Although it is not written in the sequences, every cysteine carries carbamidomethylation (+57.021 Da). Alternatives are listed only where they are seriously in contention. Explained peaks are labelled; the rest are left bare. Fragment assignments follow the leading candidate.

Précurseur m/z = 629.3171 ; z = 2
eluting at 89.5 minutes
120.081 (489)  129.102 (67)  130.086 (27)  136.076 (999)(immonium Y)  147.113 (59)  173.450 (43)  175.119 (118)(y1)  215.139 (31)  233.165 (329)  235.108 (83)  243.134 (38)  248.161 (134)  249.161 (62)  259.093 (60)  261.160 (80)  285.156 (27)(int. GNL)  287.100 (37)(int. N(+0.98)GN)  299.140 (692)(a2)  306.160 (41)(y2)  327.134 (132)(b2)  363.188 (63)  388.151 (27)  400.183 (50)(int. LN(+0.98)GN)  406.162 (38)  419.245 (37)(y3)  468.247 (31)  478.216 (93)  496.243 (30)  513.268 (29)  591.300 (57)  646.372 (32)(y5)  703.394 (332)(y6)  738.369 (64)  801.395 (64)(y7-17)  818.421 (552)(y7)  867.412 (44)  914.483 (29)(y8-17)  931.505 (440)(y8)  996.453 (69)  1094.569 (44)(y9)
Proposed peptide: YYLN(+0.98)GNLLMR, 99%
Mods: deamidation on N4 | Elemental formula: C57H88N14O16S | Explained intensity: 64% | From protein: MORN repeat protein (HMPREF0397_0885, D5RCF0) | Protein's organism: Fusobacterium nucleatum | Precursor neutral mass: 1256.620 Da | Order not shown by the fragments: N6-L7

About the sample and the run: The sample is from Fusobacterium nucleatum subsp. nucleatum ATCC 23726. Conditions of this sample: strain: ATCC 23726; material: cells; genome: NZ_CP028109.1. Digest: trypsin. Fragment spectra were generated by HCD and measured on Orbitrap Fusion.